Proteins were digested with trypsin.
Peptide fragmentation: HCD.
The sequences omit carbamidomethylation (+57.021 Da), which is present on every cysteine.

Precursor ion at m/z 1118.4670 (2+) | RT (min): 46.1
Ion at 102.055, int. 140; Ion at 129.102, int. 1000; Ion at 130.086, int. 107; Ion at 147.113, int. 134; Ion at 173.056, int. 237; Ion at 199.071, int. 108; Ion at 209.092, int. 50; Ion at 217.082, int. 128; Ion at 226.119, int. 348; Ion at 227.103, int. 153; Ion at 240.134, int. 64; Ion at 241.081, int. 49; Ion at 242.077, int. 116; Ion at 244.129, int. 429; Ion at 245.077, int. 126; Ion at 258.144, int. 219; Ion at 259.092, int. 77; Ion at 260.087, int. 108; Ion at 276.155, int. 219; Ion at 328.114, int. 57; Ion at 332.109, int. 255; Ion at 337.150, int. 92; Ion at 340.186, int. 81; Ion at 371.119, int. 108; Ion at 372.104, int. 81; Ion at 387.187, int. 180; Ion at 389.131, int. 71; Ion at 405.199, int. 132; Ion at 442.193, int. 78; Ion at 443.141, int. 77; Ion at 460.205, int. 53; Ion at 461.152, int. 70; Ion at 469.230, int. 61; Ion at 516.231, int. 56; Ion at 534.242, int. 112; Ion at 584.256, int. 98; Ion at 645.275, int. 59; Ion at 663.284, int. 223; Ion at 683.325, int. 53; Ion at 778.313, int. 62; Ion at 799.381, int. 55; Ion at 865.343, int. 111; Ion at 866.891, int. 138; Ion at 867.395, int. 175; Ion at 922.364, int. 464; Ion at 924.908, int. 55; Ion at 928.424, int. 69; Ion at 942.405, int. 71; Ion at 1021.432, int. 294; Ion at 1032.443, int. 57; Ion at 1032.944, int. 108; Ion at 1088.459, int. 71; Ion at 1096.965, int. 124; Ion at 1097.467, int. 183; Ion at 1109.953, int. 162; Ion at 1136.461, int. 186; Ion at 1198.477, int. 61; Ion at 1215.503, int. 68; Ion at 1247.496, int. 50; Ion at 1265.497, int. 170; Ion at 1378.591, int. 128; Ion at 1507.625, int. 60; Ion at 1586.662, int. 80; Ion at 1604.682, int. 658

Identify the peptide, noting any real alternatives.
(carb)-ESEDKPEIEDVGSDEEEEK
Match confidence: 0.99

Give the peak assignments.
[(129.102, "y1-H2O"), (1604.682, "y14"), (922.364, "y8"), (244.129, "int DK"), (1021.432, "y9"), (332.109, "int SED"), (173.056, "b1"), (663.284, "y5"), (276.155, "y2"), (258.144, "y2-H2O"), (1136.461, "y10"), (387.187, "y3-H2O"), (867.395, "y15 2+ M+1"), (1265.497, "y11"), (1109.953, "precursor-NH3 2+"), (227.103, "int PE"), (102.055, "imm(E)"), (866.891, "y15 2+"), (147.113, "y1"), (405.199, "y3"), (217.082, "int SE"), (1378.591, "y12"), (245.077, "int ED"), (242.077, "b2-H2O"), (534.242, "y4"), (865.343, "y7"), (1032.944, "y18 2+ M+1"), (199.071, "int SE-H2O"), (371.119, "b3-H2O"), (260.087, "b2"), (130.086, "y1-NH3"), (584.256, "int PEIED"), (340.186, "int PEI"), (1586.662, "y14-H2O"), (259.092, "int EE"), (389.131, "b3"), (461.152, "int SDEE"), (1215.503, "b10"), (778.313, "y6"), (469.230, "int PEIE"), (1198.477, "b10-NH3"), (1507.625, "y13"), (645.275, "y5-H2O"), (1032.443, "y18 2+"), (516.231, "y4-H2O"), (683.325, "int PEIEDV"), (460.205, "int SEDK"), (209.092, "int PE-H2O"), (1247.496, "y11-H2O"), (241.081, "int EE-H2O")]

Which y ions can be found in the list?
y1, y2, y3, y4, y5, y6, y7, y8, y9, y10, y11, y12, y13, y14, y15 and y18.

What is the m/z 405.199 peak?
m/z 405.199 represents y3, namely the last 3 residues (EEK), charge 1+.

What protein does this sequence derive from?
Heat shock protein HSP 90-alpha (HSP90AA1, P07900), residues 251 to 269.

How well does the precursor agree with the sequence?
Using the theoretical m/z of 1118.4666, one obtains an error of +0.4 ppm.